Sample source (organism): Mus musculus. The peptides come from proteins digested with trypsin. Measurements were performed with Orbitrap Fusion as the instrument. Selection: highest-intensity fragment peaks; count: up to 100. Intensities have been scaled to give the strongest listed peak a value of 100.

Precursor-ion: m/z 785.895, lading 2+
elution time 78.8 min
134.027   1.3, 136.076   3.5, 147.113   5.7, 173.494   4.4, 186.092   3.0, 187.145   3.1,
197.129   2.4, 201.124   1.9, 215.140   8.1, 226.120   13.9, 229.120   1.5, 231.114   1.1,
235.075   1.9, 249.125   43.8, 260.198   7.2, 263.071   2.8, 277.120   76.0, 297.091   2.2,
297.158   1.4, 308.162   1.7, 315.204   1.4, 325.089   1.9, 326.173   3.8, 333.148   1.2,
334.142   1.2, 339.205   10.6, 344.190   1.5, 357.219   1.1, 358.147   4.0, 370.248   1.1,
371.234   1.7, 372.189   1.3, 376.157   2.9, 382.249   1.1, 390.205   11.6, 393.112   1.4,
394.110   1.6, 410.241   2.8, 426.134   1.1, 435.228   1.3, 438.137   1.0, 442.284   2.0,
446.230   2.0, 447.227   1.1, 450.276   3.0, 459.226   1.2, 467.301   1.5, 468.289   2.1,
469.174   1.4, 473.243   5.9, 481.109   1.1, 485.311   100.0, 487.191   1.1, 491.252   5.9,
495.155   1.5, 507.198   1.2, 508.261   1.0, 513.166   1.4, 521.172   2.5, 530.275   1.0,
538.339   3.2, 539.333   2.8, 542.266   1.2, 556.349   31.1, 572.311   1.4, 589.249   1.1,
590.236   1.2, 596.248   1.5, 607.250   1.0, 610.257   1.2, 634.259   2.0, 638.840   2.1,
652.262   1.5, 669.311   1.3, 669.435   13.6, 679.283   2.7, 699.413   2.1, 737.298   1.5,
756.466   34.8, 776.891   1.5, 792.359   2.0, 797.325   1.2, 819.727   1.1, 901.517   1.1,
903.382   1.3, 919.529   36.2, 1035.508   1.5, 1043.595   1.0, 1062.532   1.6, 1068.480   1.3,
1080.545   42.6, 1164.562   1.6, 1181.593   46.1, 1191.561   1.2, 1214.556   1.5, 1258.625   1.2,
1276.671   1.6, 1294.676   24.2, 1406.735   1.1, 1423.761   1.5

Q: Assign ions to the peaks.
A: 147.113 [y1], 260.198 [y2], 485.311 [y4], 556.349 [y5], 669.435 [y6], 756.466 [y7], 919.529 [y8], 1080.545 [y9], 1181.593 [y10], 1294.676 [y11], 277.120 [b2], 390.205 [b3], 491.252 [b4], 652.262 [b5], 370.248 [y3-H2O], 371.234 [y3-NH3], 467.301 [y4-H2O], 468.289 [y4-NH3], 901.517 [y8-H2O], 1062.532 [y9-H2O], 1164.562 [y10-NH3], 1276.671 [y11-H2O], 638.840 [y11-H2O++], 473.243 [b4-H2O], 634.259 [b5-H2O], 797.325 [b6-H2O], 1068.480 [b9-H2O], 249.125 [a2], 776.891 [precursor-H2O++], 187.145 [int(LT-CO)], 197.129 [int(LT-H2O)], 201.124 [int(SL)], 215.140 [int(LT)], 226.120 [int(PQ)], 235.075 [int(TC[Carboxymethyl]-CO)], 263.071 [int(TC[Carboxymethyl])], 297.091 [int(C[Carboxymethyl]Y-CO)], 297.158 [int(APQ)], 325.089 [int(C[Carboxymethyl]Y)], 339.205 [int(PQI)], 358.147 [int(LTC[Carboxymethyl]-H2O)], 376.157 [int(LTC[Carboxymethyl])], 410.241 [int(LAPQ)], 426.134 [int(TC[Carboxymethyl]Y)], 435.228 [int(YSLA)], 513.166 [int(TC[Carboxymethyl]YS)], 136.076 [Imm-Y]

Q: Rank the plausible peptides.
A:
* FELTC[Carboxymethyl]YSLAPQIK: 99%